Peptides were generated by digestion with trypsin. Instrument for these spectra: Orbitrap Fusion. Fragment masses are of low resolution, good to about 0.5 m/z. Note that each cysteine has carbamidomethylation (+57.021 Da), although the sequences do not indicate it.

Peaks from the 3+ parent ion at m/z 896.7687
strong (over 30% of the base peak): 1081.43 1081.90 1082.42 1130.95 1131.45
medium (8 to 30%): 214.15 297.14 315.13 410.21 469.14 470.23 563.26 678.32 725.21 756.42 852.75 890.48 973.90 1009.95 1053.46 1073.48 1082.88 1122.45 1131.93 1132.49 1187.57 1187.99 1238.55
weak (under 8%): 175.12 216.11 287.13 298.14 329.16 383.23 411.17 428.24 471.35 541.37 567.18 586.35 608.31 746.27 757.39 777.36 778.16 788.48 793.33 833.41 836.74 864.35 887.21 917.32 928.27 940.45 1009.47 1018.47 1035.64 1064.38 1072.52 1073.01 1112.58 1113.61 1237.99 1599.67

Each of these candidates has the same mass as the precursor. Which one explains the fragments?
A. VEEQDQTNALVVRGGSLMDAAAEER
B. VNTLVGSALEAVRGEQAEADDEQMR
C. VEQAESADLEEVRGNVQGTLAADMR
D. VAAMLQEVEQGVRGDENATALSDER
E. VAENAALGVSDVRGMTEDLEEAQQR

B, sequence VNTLVGSALEAVRGEQAEADDEQMR. Compare the matched b and y ions: 1 for A, 18 for B, 9 for C, 3 for D and 2 for E.

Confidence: 0.99
Fragment matches: 175.12 (y1), 214.15 (b2), 287.13 (a3), 297.14 (b3-H2O), 315.13 (b3), 410.21 (b4-H2O), 428.24 (b4), 563.26 (y4), 678.32 (y5), 793.33 (y6), 852.75 (y15²⁺), 864.35 (y7), 917.32 (y16²⁺), 973.90 (y17²⁺), 1009.95 (y18²⁺), 1053.46 (y19²⁺), 1064.38 (y9), 1072.52 (y20-H2O²⁺), 1081.90 (y20²⁺), 1122.45 (y21-H2O²⁺ or y21-NH3²⁺), 1131.45 (y21²⁺), 1187.99 (y22²⁺), 1238.55 (y23²⁺)